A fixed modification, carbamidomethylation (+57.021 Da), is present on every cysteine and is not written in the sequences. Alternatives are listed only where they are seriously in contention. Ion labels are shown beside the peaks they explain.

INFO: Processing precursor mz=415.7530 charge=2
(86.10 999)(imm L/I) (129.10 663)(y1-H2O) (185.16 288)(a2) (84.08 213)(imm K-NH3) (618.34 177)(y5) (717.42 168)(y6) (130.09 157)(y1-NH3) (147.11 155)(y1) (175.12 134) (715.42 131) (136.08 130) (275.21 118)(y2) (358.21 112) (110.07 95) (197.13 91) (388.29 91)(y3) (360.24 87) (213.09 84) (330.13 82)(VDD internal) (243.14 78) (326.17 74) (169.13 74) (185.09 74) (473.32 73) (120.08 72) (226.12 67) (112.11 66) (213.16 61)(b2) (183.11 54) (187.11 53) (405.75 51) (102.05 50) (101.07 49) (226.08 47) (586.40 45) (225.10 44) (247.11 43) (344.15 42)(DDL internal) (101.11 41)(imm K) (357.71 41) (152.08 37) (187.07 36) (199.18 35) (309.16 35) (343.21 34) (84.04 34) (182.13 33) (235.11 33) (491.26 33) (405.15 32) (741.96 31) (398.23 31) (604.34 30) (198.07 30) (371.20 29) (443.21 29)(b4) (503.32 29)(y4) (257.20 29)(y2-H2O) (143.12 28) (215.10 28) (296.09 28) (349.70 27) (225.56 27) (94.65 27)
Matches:
* IVDDLKK | almost certain, 99%
Molecular formula: C37H67N9O12
Explained intensity: 56%
Cleavages seen: 6 of 6
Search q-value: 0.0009
Neutral mass: 829.491 Da
Residues the ladder does not order: none

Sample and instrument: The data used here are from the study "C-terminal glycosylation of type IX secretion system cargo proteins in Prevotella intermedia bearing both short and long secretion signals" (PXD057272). Organism(s): Prevotella intermedia ATCC 25611 = DSM 20706. Sample details: strain: ATCC 25611; medium: brain-heart infusion and tryptic soy broth with hemin, vitamin K and cysteine; time: 24 h growth. The digestion used trypsin. Analysis was carried out on Orbitrap Fusion Lumos.